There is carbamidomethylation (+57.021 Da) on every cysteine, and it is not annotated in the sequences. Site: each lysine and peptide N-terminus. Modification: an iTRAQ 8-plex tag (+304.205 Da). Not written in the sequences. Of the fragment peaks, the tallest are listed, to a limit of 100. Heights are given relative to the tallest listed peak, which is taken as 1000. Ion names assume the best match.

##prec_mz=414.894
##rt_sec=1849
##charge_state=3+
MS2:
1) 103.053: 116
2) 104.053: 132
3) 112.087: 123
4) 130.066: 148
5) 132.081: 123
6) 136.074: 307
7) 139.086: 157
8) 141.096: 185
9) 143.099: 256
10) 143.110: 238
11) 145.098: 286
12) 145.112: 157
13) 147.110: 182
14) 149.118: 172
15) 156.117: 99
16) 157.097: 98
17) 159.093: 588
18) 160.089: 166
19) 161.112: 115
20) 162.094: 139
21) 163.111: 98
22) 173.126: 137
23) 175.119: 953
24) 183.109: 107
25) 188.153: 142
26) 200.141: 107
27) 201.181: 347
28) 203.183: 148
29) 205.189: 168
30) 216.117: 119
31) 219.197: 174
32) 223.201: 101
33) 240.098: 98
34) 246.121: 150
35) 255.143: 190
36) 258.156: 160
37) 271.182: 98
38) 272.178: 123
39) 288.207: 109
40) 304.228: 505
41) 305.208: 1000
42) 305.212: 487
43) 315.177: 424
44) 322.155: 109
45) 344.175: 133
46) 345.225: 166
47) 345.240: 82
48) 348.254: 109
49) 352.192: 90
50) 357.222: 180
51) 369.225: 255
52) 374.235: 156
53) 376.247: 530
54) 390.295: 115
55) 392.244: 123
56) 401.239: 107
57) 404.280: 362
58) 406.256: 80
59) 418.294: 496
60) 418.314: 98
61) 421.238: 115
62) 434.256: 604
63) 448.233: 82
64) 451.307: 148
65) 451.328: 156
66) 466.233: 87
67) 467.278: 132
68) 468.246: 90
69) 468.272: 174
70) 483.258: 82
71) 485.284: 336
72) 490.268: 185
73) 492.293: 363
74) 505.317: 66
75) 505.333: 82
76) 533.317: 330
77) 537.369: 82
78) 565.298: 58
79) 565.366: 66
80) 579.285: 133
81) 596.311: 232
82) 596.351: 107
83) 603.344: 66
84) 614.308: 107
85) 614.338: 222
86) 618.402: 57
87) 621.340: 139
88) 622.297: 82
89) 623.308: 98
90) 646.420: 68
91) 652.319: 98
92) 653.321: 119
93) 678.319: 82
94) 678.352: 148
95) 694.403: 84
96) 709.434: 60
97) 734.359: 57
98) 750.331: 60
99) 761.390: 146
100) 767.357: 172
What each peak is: 175.119 -> y1; 322.155 -> y2; 678.319 -> y5; 418.294 -> b1; 565.366 -> b2; 694.403 -> b3; 258.156 -> y2-CH4SO; 357.222 -> y3-CH4SO; 485.284 -> y4-CH4SO; 761.390 -> y6-CH4SO; 390.295 -> a1; 537.369 -> a2; 104.053 -> immonium M; 112.087 -> immonium R-NH3; 305.212 -> whole tag
Peptide call: LFEQVM[+15.9949]R (prob. 90%)
Theoretical neutral mass: 1241.6745 Da | Explained intensity: 19% | Observed mass: 1241.660 Da | Order taken from the database: Q4-V5

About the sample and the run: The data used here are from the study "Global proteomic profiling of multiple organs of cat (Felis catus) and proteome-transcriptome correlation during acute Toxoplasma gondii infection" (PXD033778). Derived from Felis catus. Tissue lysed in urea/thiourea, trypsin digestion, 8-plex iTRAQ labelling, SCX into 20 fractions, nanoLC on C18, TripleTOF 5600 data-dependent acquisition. Proteolysis: trypsin. The instrument used was TripleTOF 5600.